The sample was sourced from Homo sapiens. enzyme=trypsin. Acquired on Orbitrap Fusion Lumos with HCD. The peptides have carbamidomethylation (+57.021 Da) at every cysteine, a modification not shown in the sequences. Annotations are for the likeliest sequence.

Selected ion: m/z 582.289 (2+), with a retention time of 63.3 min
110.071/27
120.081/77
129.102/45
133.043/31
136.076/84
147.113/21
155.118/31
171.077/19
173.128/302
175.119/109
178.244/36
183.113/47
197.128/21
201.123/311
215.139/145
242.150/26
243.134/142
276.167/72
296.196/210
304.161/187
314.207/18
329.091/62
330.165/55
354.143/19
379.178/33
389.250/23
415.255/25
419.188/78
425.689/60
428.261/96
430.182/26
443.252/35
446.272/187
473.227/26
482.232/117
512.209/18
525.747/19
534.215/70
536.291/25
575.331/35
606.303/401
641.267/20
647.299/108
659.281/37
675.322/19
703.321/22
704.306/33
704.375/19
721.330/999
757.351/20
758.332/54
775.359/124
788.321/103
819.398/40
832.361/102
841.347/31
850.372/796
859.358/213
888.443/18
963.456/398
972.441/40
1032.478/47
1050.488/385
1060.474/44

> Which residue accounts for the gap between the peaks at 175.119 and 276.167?
With a residue mass of 101.048, threonine (T) matches the gap of 101.048.

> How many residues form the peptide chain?
Length: 10 residues.

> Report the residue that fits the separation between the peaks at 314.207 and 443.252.
The difference is 129.045, which corresponds to glutamate (E), residue mass 129.043.

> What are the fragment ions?
175.119 is y1 | 276.167 is y2 | 389.250 is y3 | 446.272 is y4 | 606.303 is y5 | 721.330 is y6 | 850.372 is y7 | 425.689 is y7(2+) | 963.456 is y8 | 482.232 is y8(2+) | 1050.488 is y9 | 525.747 is y9(2+) | 201.123 is b2 | 314.207 is b3 | 443.252 is b4 | 428.261 is y4-18 | 703.321 is y6-18 | 704.306 is y6-17 | 832.361 is y7-18 | 473.227 is y8-18(2+) | 1032.478 is y9-18 | 183.113 is b2-18 | 296.196 is b3-18 | 972.441 is b9-17 | 173.128 is a2 | 415.255 is a4 | 197.128 is int(LT-18) | 215.139 is int(LT) | 243.134 is int(LE) | 330.165 is int(SLE) | 133.043 is imm. C(cam)

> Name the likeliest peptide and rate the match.
LSLEN[Deamidated]CGLTR - secure

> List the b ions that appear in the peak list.
b2, b3 and b4.